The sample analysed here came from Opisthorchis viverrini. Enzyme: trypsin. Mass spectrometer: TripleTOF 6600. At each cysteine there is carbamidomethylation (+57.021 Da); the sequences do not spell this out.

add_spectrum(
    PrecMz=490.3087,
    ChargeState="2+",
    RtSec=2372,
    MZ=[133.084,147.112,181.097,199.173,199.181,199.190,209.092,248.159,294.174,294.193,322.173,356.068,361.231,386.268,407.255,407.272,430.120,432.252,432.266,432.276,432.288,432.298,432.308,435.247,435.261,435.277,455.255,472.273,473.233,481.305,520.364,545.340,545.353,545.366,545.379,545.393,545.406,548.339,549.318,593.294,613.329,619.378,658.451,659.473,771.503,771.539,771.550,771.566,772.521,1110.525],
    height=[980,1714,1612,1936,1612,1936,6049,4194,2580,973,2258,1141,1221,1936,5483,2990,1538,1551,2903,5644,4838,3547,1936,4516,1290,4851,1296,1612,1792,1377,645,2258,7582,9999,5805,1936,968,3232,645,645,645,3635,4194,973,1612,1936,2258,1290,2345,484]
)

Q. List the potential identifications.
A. [-17.0265]-QPLLLALTK
Confidence: 99%

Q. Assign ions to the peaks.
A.
y1: 147.112
a2: 181.097
b2: 209.092
y2: 248.159
b3: 322.173
y7^2+: 386.268
y4: 432.276
b4: 435.261
precursor-18^2+: 481.305
y5: 545.366
b5: 548.339
b6: 619.378
y6: 658.451
y7: 771.539

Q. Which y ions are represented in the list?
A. y1, y2, y4, y5, y6 and y7.

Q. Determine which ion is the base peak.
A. That's y5 at m/z 545.366, in other words the last 5 residues (LALTK), charge 1+.